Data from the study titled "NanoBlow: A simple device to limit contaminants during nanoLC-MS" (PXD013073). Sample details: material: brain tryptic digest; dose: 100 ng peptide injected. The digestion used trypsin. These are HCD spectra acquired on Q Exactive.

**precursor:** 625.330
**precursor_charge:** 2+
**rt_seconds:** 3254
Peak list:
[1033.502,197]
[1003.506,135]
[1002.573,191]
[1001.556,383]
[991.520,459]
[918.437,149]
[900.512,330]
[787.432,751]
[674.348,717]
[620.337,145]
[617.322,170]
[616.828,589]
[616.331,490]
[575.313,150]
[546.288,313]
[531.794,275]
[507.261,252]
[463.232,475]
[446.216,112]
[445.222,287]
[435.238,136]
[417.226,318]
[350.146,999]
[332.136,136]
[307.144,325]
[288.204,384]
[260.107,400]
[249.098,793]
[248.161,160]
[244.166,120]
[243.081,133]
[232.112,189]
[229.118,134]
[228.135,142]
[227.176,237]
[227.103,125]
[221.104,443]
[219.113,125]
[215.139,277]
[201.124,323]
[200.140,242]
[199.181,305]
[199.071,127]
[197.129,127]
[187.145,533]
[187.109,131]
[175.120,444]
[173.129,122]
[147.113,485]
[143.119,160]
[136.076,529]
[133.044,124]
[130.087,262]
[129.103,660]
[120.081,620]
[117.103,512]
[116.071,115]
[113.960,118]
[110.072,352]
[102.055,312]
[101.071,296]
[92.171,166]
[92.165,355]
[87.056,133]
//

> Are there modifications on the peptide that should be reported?
Yes, it bears cyclisation to pyroglutamate on the N-terminus.

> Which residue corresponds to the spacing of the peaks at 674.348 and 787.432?
Between the peaks lies a gap of 113.084, matching leucine or isoleucine (L/I), for which the residue mass is 113.084.

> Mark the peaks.
175.120 y1 +R, 288.204 y2 +L, 546.288 y4 +EE, 674.348 y5 +Q, 787.432 y6 +L, 900.512 y7 +L, 1001.556 y8 +T, 249.098 b2 +(pyro)-QH, 350.146 b3 +T, 463.232 b4 +L, 332.136 b3-H2O, 445.222 b4-H2O, 221.104 a2, 435.238 a4, 616.331 precursor-H2O++, 616.828 precursor-NH3++, 187.145 int TL-CO, 197.129 int TL-H2O, 199.181 int LL-CO, 215.139 int TL, 227.176 int LL, 101.071 Q immonium, 102.055 E immonium, 110.072 H immonium

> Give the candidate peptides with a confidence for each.
(pyro)-QHTLLQEELR [very high, 99%]

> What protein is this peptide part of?
Rho guanine nucleotide exchange factor 2 (Arhgef2, Q60875), residues 809 to 818.